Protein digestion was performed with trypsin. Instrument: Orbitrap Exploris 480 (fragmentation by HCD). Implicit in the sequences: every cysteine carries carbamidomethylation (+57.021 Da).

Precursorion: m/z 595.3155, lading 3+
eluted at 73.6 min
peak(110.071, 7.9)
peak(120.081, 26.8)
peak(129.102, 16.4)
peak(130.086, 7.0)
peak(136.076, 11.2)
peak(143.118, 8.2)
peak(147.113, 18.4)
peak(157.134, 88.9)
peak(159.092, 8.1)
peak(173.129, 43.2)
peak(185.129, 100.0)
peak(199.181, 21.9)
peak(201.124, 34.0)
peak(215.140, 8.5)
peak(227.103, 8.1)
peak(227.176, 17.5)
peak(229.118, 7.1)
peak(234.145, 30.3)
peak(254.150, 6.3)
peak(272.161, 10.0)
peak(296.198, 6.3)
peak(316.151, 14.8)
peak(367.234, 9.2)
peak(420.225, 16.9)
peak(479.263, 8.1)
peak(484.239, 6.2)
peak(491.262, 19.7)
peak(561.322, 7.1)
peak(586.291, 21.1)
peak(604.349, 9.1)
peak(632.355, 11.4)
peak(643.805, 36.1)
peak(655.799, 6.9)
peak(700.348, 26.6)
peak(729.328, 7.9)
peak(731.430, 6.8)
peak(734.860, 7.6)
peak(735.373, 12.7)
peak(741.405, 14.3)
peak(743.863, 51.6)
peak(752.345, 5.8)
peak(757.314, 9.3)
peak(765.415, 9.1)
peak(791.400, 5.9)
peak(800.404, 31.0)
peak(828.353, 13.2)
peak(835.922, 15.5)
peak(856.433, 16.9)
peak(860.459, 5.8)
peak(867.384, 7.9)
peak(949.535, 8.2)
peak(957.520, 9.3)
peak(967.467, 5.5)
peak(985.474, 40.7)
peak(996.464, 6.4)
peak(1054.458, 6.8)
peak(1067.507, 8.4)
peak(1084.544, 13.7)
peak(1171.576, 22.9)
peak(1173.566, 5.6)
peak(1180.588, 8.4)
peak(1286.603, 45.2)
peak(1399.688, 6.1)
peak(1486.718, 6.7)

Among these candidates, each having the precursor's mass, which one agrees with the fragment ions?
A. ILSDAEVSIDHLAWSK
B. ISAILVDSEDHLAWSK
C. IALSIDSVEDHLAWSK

IALSIDSVEDHLAWSK, candidate C. b and y ion matches: 10 for A, 16 for B and 21 for C.

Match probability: 0.99
Peak labels:
- b2, 185.129
- a2, 157.134
- y13(2+), 743.863
- y11, 1286.603
- int. LS-28, 173.129
- y8, 985.474
- y11(2+), 643.805
- int. LS, 201.124
- y14(2+), 800.404
- y2, 234.145
- y12(2+), 700.348
- y10, 1171.576
- y10(2+), 586.291
- y4, 491.262
- y1, 147.113
- y3, 420.225
- y7, 856.433
- y1-18, 129.102
- y15(2+), 835.922
- int. SID, 316.151
- y6, 741.405
- y9, 1084.544
- int. ALS, 272.161
- b4-18, 367.234
- y5, 604.349
- b11, 1180.588
- y9-17, 1067.507
- imm. W, 159.092
- imm. H, 110.071
- y13-18(2+), 734.860
- int. ID, 229.118
- y1-17, 130.086
- y13, 1486.718
- int. ALS-18, 254.150
- y8-18(2+), 484.239
- y12, 1399.688
- y14-18(2+), 791.400
- y8-18, 967.467